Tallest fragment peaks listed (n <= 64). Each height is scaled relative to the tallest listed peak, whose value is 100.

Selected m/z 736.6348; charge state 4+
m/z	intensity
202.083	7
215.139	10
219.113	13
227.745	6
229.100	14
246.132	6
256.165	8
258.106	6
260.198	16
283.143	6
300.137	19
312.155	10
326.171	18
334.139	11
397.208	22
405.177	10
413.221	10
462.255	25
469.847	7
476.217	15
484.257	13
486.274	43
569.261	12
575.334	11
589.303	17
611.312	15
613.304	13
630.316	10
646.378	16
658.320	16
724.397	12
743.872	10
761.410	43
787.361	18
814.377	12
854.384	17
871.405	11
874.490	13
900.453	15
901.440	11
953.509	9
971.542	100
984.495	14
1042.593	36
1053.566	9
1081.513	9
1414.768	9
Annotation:
260.198  y2
462.255  y4
575.334  y5
646.378  y6
761.410  y7
874.490  y8
971.542  y9
486.274  y9++
1042.593  y10
219.113  b2
405.177  b4
476.217  b5
589.303  b6
787.361  b8-H2O
900.453  b9-H2O
202.083  internal NS
229.100  internal PM
256.165  internal ALA
300.137  internal PMA
326.171  internal PID
334.139  internal FAD
397.208  internal APID
413.221  internal IPMA
484.257  internal PMALA
613.304  internal PMALAE
Ranked matches:
1. AFADALESIPMALAENSGLAPIDALSDLK, strong, 90%
Modifications: none
Molecular formula: C130H211N31O44S
Theoretical neutral mass: 2942.4947 Da
Bonds covered: 12 of 28
Observed mass: 2942.510 Da

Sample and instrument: Digestion was done with trypsin. Fragmentation technique: HCD.